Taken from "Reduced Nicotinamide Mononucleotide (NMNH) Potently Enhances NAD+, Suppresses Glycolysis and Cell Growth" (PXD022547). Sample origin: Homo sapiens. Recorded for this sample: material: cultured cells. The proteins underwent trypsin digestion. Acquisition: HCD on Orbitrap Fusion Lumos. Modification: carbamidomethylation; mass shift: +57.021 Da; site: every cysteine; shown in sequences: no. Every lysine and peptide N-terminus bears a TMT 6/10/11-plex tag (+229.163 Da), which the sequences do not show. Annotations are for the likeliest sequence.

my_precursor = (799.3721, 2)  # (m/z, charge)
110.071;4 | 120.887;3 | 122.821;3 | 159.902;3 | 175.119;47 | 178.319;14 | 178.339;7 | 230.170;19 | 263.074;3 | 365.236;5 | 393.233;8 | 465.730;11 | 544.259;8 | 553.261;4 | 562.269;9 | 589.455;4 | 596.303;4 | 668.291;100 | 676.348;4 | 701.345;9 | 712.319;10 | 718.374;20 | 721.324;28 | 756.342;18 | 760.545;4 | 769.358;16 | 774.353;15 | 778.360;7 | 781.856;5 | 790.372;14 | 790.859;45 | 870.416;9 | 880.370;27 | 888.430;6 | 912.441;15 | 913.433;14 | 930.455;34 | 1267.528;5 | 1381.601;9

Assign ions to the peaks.
* 175.119 = y1
* 718.374 = y5
* 930.455 = y7
* 465.730 = y7^2
* 393.233 = b1
* 553.261 = b2
* 668.291 = b3
* 880.370 = b5
* 1267.528 = b8
* 712.319 = b9^2
* 701.345 = y5-NH3
* 912.441 = y7-H2O
* 913.433 = y7-NH3
* 365.236 = a1
* 790.372 = precursor-H2O^2
* 790.859 = precursor-NH3^2
* 544.259 = int(SYHR)
* 756.342 = int(PDSYHR)
* 110.071 = immonium H
* 230.170 = tag ion

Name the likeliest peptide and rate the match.
YCDPDSYHRR - very strong, 99%

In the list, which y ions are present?
y1, y5 and y7.

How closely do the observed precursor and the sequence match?
Calculated m/z: 799.3726; error: -0.6 ppm.

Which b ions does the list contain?
b1, b2, b3, b5, b8 and b9.